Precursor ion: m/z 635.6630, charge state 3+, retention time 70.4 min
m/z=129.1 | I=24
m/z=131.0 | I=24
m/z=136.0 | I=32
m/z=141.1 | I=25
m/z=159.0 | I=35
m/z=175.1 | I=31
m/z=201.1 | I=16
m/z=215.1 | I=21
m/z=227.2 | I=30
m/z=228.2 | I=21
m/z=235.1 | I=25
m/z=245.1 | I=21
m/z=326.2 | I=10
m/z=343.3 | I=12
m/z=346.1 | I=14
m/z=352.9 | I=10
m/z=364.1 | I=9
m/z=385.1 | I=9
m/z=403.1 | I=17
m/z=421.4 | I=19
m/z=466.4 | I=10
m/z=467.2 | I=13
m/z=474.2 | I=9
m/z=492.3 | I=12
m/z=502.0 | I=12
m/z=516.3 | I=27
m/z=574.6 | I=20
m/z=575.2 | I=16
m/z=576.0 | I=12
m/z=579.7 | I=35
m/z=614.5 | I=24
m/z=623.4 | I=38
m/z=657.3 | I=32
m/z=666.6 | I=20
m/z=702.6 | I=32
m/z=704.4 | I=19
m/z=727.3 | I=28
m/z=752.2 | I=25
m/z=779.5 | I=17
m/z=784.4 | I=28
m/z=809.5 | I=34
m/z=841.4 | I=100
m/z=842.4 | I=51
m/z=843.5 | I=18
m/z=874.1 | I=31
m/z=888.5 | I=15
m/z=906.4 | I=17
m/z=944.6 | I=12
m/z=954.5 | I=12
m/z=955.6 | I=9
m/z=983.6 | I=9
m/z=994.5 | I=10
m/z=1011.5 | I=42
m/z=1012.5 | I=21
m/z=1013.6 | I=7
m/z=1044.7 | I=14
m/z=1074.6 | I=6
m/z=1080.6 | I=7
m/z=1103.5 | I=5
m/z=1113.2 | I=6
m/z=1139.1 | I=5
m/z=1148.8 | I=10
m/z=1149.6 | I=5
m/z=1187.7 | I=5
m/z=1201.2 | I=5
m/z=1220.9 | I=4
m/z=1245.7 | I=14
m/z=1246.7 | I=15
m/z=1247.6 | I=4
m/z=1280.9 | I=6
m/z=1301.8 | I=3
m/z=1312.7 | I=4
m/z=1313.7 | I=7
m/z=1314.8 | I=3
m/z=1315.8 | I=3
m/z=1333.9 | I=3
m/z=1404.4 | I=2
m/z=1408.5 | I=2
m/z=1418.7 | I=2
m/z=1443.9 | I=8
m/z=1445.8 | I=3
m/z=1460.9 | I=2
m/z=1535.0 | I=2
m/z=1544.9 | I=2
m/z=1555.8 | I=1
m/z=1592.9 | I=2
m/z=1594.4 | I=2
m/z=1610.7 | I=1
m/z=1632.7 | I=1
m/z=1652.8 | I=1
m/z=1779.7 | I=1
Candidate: GTEDVASPHGIPLDLLDR (99%)
Calculated mass: 1903.9640 Da
Mass error: +1.7 ppm
Matched intensity: 51%
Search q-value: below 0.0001
Assignments:
* 131.0 = a2
* 141.1 = b2-H2O
* 159.0 = b2
* 175.1 = y1
* 385.1 = b4-H2O
* 403.1 = b4 or y3
* 421.4 = y7++
* 467.2 = b10-H2O++
* 474.2 = a5
* 502.0 = b5 or y14+++
* 516.3 = y4
* 575.2 = y10++
* 614.5 = y11-H2O++
* 623.4 = y11++
* 702.6 = y13++
* 727.3 = y6-NH3
* 752.2 = y14++ or b15++
* 809.5 = y15++
* 841.4 = y7
* 842.4 = y7 iso1
* 874.1 = y16++
* 954.5 = y8
* 955.6 = y8 iso1
* 994.5 = y9-NH3
* 1011.5 = y9
* 1012.5 = y9 iso1
* 1245.7 = y11

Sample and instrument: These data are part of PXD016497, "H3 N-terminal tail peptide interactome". The sample material stems from Xenopus laevis. Sample details: material: egg extract; extract: biotinylated H3.3 N-terminal tail peptide pull-down, streptavidin beads. Digestion was done with trypsin. Data were collected with HCD fragmentation on Orbitrap Fusion. Expect fragment mass errors of up to 0.5 m/z.